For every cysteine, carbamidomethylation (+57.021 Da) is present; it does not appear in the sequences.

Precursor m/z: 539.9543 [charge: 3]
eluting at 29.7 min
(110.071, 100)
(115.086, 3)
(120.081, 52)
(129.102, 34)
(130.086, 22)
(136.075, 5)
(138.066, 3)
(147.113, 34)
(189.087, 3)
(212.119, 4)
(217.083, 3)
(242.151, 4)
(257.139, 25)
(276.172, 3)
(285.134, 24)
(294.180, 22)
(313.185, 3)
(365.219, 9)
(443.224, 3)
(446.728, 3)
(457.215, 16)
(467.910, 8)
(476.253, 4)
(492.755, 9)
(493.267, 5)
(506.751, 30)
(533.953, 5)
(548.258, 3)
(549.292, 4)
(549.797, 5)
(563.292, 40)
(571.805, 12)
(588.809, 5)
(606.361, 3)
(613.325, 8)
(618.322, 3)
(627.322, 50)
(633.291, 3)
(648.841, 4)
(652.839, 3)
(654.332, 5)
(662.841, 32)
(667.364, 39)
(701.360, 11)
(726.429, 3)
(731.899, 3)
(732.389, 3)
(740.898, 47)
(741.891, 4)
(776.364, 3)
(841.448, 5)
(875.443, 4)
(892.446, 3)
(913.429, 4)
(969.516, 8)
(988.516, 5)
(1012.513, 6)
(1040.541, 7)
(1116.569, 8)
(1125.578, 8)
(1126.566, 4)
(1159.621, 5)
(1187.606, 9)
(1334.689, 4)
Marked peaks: 147.113 = y1 +K | 294.180 = y2 +F | 365.219 = y3 +A | 606.361 = y5 +LQ | 667.364 = y11²⁺ | 740.898 = y12²⁺ +F | 285.134 = b2 +HF | 913.429 = b7 | 457.215 = b7²⁺ | 506.751 = b8²⁺ +V | 1125.578 = b9 +L | 563.292 = b9²⁺ | 627.322 = b10²⁺ +Q | 662.841 = b11²⁺ +A | 129.102 = y1-H2O | 130.086 = y1-NH3 | 276.172 = y2-H2O | 476.253 = y4-NH3 | 731.899 = y12-H2O²⁺ | 732.389 = y12-NH3²⁺ | 618.322 = b10-H2O²⁺ | 654.332 = b11-NH3²⁺ | 257.139 = a2 | 533.953 = prec-H2O³⁺ | 242.151 = LQ internal | 313.185 = LQA internal | 110.071 = imm(H) | 120.081 = imm(F)
Potential peptides:
* HFSQRQEVLQAFK: 0.99
Theoretical neutral mass: 1616.8423 Da | Error: -0.8 ppm | Intensity explained: 77% | Backbone bonds with an ion: 8 of 12 | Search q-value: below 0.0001 | Precursor neutral mass: 1616.841 Da | Order taken from the database: S3-E7

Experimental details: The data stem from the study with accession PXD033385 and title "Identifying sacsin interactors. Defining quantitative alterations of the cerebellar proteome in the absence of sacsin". Species listed for the study: Homo sapiens and Mus musculus. Digestion enzyme: trypsin. The fragmentation method was HCD.